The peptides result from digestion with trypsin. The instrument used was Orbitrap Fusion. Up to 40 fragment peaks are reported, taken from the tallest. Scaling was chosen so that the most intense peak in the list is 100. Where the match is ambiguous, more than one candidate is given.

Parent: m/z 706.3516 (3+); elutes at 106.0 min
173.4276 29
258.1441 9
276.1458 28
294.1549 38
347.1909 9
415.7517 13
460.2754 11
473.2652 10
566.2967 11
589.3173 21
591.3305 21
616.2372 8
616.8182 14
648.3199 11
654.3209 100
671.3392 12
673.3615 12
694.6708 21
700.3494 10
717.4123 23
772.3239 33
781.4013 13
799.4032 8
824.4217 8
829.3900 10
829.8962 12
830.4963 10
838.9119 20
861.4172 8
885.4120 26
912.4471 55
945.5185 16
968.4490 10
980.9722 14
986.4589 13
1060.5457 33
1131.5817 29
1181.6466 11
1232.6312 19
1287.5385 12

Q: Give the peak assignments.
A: 258.1441 = y2-H2O+, 276.1458 = b3-H2O+, 294.1549 = b3+, 347.1909 = y3+, 415.7517 = y7++, 460.2754 = y4+, 473.2652 = y8++, 566.2967 = y10++, 589.3173 = y5+, 616.8182 = y11++, 654.3209 = y17+++, 673.3615 = y12++, 700.3494 = precursor-H2O+++, 717.4123 = y6+, 772.3239 = b7+, 781.4013 = y14++, 829.3900 = b15++, 829.8962 = b15++ 13C, 830.4963 = y7+, 838.9119 = y15++, 885.4120 = b8+, 912.4471 = y16++, 945.5185 = y8+, 968.4490 = b9-H2O+, 980.9722 = y17++, 986.4589 = b9+, 1060.5457 = y9+, 1131.5817 = y10+, 1232.6312 = y11+, 1287.5385 = b12+

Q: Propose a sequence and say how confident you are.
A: GVHFDTDLTADDLKELAEK, almost certain, 99%